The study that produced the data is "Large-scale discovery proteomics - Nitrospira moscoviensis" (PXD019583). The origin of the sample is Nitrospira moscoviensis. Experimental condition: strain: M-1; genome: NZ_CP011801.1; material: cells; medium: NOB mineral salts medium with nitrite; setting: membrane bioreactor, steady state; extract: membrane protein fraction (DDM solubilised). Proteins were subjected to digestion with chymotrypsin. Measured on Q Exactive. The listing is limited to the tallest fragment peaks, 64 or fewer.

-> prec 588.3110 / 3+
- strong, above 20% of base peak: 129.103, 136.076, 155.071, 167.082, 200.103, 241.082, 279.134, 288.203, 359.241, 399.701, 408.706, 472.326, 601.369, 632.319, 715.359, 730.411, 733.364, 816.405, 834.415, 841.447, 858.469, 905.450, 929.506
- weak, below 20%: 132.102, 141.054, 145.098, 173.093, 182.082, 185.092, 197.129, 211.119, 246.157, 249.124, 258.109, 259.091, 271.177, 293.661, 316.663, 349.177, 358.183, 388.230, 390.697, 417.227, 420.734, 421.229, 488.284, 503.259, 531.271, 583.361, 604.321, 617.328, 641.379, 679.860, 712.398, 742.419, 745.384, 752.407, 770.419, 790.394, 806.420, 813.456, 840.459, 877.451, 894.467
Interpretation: RLM[Oxidation]GGTTTAQEEIARL
Certainty: high
PTMs: oxidation on M3; Elemental formula: C72H127N23O26S; Matched intensity: 62%; Backbone bonds with an ion: 12 of 15; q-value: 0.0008; Source protein: OmpA-like domain-containing protein (NITMOv2_2507, A0A0K2GD97); Residues: 203-218; Neutral mass: 1761.911 Da; Peptide ends: one end was not made by the enzyme; Order taken from the database: R1-M3
Annotated peaks: 730.41 -> y6; 601.37 -> y5; 359.24 -> y3; 472.33 -> y4; 858.47 -> y7; 841.45 -> y7-NH3; 632.32 -> b6; 834.42 -> b8; 288.20 -> y2; 733.36 -> b7; 929.51 -> y8; 715.36 -> b7-H2O; 241.08 -> int(EE-H2O); 200.10 -> int(AQ); 408.71 -> b8-H2O++; 905.45 -> b9; 420.73 -> y7-H2O++; 421.23 -> y7-NH3++; 531.27 -> b5; 770.42 -> b8-CH4SO; 877.45 -> a9; 840.46 -> y7-H2O; 145.10 -> int(TA-CO); 712.40 -> y6-H2O; 258.11 -> int(QE); 583.36 -> y5-H2O; 604.32 -> a6; 271.18 -> y2-NH3; 173.09 -> int(TA); 316.66 -> b6++; 259.09 -> int(EE); 358.18 -> b7-H2O++; 417.23 -> b3; 132.10 -> y1; 806.42 -> a8